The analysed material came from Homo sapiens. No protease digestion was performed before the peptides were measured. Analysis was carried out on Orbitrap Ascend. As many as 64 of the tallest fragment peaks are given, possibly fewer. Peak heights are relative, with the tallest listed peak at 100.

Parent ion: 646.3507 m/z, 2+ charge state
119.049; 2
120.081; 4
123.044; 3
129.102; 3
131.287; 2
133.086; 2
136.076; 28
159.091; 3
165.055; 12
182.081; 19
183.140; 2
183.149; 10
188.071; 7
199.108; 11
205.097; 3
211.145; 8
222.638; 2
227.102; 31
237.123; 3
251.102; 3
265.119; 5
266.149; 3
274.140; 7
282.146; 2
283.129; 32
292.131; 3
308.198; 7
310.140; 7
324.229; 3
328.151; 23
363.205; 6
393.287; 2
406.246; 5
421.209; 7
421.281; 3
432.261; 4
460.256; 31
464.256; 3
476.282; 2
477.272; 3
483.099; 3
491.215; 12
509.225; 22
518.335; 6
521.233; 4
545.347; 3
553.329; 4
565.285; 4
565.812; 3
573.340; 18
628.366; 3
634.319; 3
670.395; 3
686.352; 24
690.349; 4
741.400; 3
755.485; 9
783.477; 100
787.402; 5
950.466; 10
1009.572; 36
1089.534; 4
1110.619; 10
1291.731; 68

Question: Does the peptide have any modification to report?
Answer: No, there is none to report.

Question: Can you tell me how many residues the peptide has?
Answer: It has 12 residues.

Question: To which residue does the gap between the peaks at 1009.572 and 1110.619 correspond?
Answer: The gap is 101.047, which matches threonine (T), residue mass 101.048.

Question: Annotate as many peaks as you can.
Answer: {"136.076": "imm. Y", "182.081": "y1", "183.149": "a2", "199.108": "int(PE-CO)", "211.145": "b2", "227.102": "int(PE)", "265.119": "y2-H2O", "266.149": "int(PPA)", "283.129": "y2", "308.198": "int(PLP)", "310.140": "int(PET-H2O)", "324.229": "b3", "328.151": "int(PET)", "363.205": "int(PPPA)", "393.287": "a4", "421.281": "b4", "460.256": "int(PPPPA)", "491.215": "y4-H2O", "509.225": "y4", "518.335": "b5", "755.485": "a8", "783.477": "b8", "950.466": "y9-H2O", "1009.572": "b10", "1110.619": "b11"}

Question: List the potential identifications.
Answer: IPLPPPPAPETY - confident, 99%

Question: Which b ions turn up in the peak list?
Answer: b2, b3, b4, b5, b8, b10 and b11.

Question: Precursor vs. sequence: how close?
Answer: m/z (calc) = 646.3503; error = +0.7 ppm.

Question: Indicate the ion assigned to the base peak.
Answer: m/z 783.477 is identified as b8, representing the first 8 residues (IPLPPPPA), charge 1+.